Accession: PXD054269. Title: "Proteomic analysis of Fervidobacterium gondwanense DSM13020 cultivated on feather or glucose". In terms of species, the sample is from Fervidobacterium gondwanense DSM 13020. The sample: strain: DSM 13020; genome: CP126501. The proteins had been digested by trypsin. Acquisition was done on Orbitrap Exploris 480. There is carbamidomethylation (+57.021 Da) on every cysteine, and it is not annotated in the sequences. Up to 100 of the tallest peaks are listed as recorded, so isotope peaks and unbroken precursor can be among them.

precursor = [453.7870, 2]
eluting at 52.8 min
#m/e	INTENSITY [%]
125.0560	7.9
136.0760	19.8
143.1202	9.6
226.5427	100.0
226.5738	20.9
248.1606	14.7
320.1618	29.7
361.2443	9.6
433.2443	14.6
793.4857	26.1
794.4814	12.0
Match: IGYVLITK, very high
Modifications: none
Chemical formula: C44H75N9O11
Precursor mass error: +0.9 ppm
Bonds covered: 4 of 7
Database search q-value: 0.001
Protein: C-terminal processing peptidase-3. Serine peptidase. MEROPS family S41A (SAMN02745226_00360, A0A1M7RZP3)
Location: 201-208
Protein's organism: Fervidobacterium gondwanense
Neutral mass: 905.559 Da
Order taken from the database: G2-V4, T7-K8
Explained peaks:
immonium Y: 136.0760
a2: 143.1202
y2: 248.1606
internal GYV: 320.1618
y3: 361.2443
b4: 433.2443
y7: 793.4857